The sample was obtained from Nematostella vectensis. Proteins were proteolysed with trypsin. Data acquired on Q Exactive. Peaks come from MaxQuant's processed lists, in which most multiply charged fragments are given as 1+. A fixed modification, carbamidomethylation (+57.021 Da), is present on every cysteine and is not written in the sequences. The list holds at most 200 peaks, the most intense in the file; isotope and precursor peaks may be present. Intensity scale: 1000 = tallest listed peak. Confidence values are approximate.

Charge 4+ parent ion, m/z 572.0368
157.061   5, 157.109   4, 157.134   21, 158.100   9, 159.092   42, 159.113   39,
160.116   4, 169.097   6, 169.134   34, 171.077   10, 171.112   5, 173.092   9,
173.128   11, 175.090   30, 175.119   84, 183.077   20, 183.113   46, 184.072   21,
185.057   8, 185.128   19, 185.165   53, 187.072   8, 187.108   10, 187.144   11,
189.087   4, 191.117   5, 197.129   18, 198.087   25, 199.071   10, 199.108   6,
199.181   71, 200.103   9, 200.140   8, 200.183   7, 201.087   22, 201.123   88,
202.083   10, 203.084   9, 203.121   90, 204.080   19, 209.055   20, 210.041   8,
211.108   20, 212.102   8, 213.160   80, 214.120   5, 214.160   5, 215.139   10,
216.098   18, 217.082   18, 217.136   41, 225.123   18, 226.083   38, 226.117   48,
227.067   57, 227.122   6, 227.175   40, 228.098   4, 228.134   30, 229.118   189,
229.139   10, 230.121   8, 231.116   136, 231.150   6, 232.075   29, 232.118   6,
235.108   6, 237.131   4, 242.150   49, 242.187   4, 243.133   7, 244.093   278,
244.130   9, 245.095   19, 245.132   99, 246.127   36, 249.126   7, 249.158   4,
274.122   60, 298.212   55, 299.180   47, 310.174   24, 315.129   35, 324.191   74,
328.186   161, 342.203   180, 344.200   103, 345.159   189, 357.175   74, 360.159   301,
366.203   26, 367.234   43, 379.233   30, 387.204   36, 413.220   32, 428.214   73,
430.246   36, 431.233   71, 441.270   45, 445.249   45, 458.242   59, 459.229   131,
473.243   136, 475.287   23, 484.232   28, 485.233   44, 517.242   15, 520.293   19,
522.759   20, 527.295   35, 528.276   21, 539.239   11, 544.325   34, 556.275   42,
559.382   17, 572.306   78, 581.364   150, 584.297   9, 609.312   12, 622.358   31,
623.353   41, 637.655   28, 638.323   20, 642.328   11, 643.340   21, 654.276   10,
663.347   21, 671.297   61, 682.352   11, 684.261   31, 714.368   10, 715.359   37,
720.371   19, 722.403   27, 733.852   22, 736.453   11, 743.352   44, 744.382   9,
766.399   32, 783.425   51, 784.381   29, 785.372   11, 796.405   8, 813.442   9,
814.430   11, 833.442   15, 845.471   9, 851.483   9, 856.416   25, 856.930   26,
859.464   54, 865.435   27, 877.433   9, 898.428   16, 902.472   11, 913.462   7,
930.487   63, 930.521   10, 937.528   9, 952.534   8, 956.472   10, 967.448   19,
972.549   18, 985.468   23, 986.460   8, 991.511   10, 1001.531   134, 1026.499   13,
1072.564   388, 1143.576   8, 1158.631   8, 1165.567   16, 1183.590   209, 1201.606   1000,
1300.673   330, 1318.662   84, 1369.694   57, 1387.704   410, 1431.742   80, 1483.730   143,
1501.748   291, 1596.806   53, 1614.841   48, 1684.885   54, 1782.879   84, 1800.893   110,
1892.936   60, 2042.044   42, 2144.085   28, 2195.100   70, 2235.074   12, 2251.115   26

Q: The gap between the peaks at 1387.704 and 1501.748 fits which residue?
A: For a gap of 114.044, the match is asparagine (N), with residue mass 114.043.

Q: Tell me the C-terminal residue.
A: Arginine (R).

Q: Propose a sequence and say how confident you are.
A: DQLQADLNSVEAAFSDLHRR [confident]

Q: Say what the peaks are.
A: 157.109 y1-H2O, 159.113 int(SV-CO), 160.116 int(SV-CO) iso1, 169.097 int(SV-H2O), 173.092 int(EA-CO), 175.119 y1, 183.077 int(EA-H2O), 184.072 int(NS-H2O), 187.072 int(AD), 187.108 int(SV), 200.103 int(QA), 200.140 int(LN-CO), 201.087 int(EA), 201.123 int(DL-CO), 202.083 int(NS), 216.098 a2, 226.083 b2-H2O, 227.067 b2-NH3, 228.134 int(LN), 229.118 int(DL), 229.139 int(LN) iso1, 230.121 int(DL) iso1, 235.108 int(FS), 242.150 int(QL), 244.093 b2, 245.095 b2 iso1, 315.129 int(QAD), 357.175 b3, 428.214 int(LQAD), 485.233 b4, 528.276 y9-NH3²⁺, 539.239 b5-NH3, 556.275 b5, 581.364 y4, 642.328 y11-NH3²⁺, 654.276 b6-NH3, 671.297 b6, 766.399 y6-NH3, 783.425 y6, 784.381 b7, 856.416 y15-H2O²⁺, 856.930 y15-NH3²⁺, 865.435 y15²⁺, 898.428 b8, 913.462 y7-NH3, 930.487 y7, 956.472 y17-NH3²⁺, 967.448 b9-H2O, 985.468 b9, 1001.531 y8, 1072.564 y9, 1183.590 y10-H2O, 1201.606 y10, 1300.673 y11, 1369.694 y12-H2O, 1387.704 y12, 1483.730 y13-H2O, 1501.748 y13, 1596.806 y14-H2O, 1614.841 y14, 1782.879 y16-H2O, 1800.893 y16, 2042.044 y18

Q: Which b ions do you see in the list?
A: b2, b3, b4, b5, b6, b7, b8 and b9.